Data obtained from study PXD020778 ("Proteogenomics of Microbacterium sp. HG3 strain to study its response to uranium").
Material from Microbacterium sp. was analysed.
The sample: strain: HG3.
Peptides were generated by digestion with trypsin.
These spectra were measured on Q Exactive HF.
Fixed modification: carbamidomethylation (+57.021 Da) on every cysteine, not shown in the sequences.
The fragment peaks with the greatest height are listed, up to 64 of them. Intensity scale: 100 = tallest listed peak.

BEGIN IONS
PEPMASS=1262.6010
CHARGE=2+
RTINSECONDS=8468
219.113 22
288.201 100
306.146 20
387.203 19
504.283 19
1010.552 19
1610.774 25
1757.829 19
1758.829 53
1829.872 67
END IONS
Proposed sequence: FASVYQAFDSLEDFESAITDLR [90%]
Error: +2.7 ppm; Intensity explained: 62%; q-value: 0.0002; Measured neutral mass: 2523.187 Da; Stretches of unproven order: F1-A2, V4-A7, D9-I18, T19-D20, L21-R22
Peak labels:
y2+ 288.201
y4+ 504.283
y14+ 1610.774
y15+ 1757.829
b2+ 219.113
b3+ 306.146
b4-H2O+ 387.203